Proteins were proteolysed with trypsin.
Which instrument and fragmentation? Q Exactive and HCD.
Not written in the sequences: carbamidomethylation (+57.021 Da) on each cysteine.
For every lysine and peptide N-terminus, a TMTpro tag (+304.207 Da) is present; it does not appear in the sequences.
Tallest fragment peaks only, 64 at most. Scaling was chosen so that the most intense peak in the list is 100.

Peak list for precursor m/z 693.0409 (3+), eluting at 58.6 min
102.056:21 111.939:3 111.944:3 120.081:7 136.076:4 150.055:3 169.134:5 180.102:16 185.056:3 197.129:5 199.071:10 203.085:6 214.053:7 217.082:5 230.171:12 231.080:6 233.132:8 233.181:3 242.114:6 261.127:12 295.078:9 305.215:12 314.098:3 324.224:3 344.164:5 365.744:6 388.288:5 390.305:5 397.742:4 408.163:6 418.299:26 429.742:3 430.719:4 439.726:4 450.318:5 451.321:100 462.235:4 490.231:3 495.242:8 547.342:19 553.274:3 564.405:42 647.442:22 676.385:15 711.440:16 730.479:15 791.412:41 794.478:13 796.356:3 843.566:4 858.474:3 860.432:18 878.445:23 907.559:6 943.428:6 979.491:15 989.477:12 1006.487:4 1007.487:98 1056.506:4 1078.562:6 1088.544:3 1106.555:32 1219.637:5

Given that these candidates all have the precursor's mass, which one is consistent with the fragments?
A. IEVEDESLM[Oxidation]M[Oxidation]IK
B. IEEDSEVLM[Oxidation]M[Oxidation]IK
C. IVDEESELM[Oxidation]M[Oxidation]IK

B, IEEDSEVLM[Oxidation]M[Oxidation]IK. Count of matched b and y ions: 9 for A, 13 for B and 8 for C.

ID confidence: confident
Peak identities: 451.321 = y1 +K, 564.405 = y2 +I, 711.440 = y3 +M[Oxidation], 858.474 = y4 +M[Oxidation], 429.742 = y4 2+, 418.299 = b1 +I, 547.342 = b2 +E, 676.385 = b3 +E, 791.412 = b4 +D, 878.445 = b5 +S, 1007.487 = b6 +E, 1106.555 = b7 +V, 1219.637 = b8 +L, 647.442 = y3-CH4SO, 794.478 = y4-CH4SO, 397.742 = y4-CH4SO 2+, 907.559 = y5-CH4SO, 860.432 = b5-H2O, 989.477 = b6-H2O, 1088.544 = b7-H2O, 390.305 = a1, 979.491 = a6, 1078.562 = a7, 199.071 = int(SE-H2O), 217.082 = int(SE), 233.132 = int(LM[Oxidation]-CO), 261.127 = int(LM[Oxidation]), 295.078 = int(M[Oxidation]M[Oxidation]), 408.163 = int(LM[Oxidation]M[Oxidation]), 102.056 = Imm-E, 305.215 = whole tag